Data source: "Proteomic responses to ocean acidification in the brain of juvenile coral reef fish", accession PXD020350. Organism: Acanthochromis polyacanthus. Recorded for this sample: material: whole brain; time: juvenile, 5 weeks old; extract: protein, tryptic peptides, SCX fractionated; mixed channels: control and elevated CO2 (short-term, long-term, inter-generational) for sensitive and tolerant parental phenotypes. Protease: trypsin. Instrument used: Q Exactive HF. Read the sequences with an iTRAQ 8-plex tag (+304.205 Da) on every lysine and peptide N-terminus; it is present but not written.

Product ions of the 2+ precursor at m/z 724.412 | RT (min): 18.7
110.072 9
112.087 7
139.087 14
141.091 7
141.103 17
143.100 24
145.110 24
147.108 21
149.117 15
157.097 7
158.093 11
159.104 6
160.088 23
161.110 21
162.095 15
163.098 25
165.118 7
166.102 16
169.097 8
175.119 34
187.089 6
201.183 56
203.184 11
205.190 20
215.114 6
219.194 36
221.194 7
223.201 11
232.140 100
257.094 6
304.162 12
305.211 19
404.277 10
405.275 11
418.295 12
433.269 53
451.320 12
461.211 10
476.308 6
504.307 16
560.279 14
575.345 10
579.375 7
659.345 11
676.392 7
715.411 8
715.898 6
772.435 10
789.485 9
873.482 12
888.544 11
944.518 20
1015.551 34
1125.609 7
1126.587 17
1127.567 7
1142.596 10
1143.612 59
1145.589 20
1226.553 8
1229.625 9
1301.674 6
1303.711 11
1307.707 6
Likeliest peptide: QAATLVVGGDGR - 0.99
Modified residues: only the fixed ones
Formula: C54[13C]7H106N19[15N]O20
Monoisotopic mass: 1446.8097 Da
Bonds covered: 9 of 11
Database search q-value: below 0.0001
Organism: Acanthochromis polyacanthus
Observed mass: 1446.809 Da
Order not shown by the fragments: G8-D10
Ions assigned: 112.09 [Imm-R-NH3] | 158.09 [y1-NH3] | 175.12 [y1] | 215.11 [y2-NH3] | 232.14 [y2] | 305.21 [whole tag] | 405.28 [a1] | 433.27 [b1] | 461.21 [y5] | 476.31 [a2] | 504.31 [b2] | 560.28 [y6] | 575.35 [b3] | 659.35 [y7] | 676.39 [b4] | 715.41 [precursor-H2O 2+] | 715.90 [precursor-NH3 2+] | 772.44 [y8] | 789.49 [b5] | 873.48 [y9] | 888.54 [b6] | 944.52 [y10] | 1015.55 [y11]